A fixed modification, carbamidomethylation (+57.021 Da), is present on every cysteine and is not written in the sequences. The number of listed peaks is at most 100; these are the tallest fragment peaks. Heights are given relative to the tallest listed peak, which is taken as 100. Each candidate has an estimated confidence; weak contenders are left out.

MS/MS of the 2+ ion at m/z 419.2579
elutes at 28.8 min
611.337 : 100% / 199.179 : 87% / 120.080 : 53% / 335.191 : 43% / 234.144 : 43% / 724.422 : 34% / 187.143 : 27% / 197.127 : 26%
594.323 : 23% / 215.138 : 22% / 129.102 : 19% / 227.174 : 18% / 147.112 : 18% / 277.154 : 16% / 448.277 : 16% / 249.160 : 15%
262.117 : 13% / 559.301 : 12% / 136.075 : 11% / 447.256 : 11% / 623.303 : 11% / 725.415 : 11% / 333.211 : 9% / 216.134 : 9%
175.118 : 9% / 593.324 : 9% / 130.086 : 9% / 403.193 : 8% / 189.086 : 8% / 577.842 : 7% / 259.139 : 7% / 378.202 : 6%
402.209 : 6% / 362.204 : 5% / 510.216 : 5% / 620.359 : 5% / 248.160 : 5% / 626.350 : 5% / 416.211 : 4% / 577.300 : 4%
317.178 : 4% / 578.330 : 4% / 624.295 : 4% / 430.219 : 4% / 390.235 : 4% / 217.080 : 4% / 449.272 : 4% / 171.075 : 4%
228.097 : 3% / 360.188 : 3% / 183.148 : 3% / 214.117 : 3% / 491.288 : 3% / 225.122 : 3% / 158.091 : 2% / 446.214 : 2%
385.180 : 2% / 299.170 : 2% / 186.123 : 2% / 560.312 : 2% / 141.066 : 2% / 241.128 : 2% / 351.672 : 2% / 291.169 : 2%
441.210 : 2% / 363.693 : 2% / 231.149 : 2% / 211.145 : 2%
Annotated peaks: 147.112 (y1 +K); 234.144 (y2 +S); 335.191 (y3 +T); 448.277 (y4 +L); 611.337 (y5 +Y); 724.422 (y6 +I); 227.174 (b2 +II); 390.235 (b3 +Y); 129.102 (y1-18); 130.086 (y1-17); 216.134 (y2-18); 317.178 (y3-18); 593.324 (y5-18); 199.179 (a2); 171.075 (internal TS-18); 187.143 (internal LT-28); 189.086 (internal TS); 197.127 (internal LT-18); 215.138 (internal LT); 249.160 (internal IY-28); 277.154 (internal IY); 360.188 (internal YLT-18); 378.202 (internal YLT); 136.075 (immonium Y)
ID: IIYLTSK, probability 99%
Mods: none | Molecular formula: C40H68N8O11 | Explained intensity: 67% | Bond coverage: 6 of 6 | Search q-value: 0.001 | Protein match: Tudor domain-containing protein (CELE_F32E10.5, Q19971) | Protein positions: 339-345 | Stretches of unproven order: none

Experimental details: The sample was prepared from Caenorhabditis elegans. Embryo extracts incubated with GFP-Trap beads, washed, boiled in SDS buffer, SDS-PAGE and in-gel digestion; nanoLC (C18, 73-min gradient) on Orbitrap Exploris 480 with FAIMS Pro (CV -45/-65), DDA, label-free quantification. Experimental condition: material: embryos; treatment: heat stress (26 °C); extract: GFP-Trap immunoprecipitation. The protease used was trypsin. Tandem mass spectra were obtained on Orbitrap Exploris 480 by means of HCD fragmentation.